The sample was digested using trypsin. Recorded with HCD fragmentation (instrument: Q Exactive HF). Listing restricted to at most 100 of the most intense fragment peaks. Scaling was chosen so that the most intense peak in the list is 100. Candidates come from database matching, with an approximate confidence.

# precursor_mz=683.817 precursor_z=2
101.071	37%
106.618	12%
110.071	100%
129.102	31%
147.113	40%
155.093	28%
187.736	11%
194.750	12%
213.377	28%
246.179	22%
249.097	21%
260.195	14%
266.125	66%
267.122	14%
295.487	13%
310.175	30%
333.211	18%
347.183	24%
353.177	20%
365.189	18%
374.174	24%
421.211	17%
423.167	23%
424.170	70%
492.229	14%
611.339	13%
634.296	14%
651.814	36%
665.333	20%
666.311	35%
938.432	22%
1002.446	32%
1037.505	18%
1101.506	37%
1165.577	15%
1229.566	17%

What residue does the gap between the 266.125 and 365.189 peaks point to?
Peak-to-peak difference 99.064; matches valine (V), residue mass 99.068.

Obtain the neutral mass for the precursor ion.
The expression (m/z − 1.00728) × 2 evaluates to 1365.619 Da.

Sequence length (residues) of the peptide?
Length: 11 residues.

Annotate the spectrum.
y1 +K 147.113 | y2 +V 246.179 | y8 1002.446 | y9 +V 1101.506 | y10 +Q 1229.566 | b2 +HQ 266.125 | b3 +V 365.189 | y1-H2O 129.102 | y9-CH4SO 1037.505 | b2-NH3 249.097 | b3-H2O 347.183 | prec-CH4SO^2+ 651.814 | imm(Q) 101.071 | imm(H) 110.071

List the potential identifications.
HQVYDTTEM[+15.9949]VK
Chance of being right: 99%
Not ruled out: none in contention

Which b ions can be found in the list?
b2 and b3.

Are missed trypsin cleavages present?
Zero missed sites.

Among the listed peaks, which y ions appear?
y1, y2, y8, y9 and y10.

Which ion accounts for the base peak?
The peak at m/z 110.071 belongs to imm(H), i.e. the immonium ion of histidine.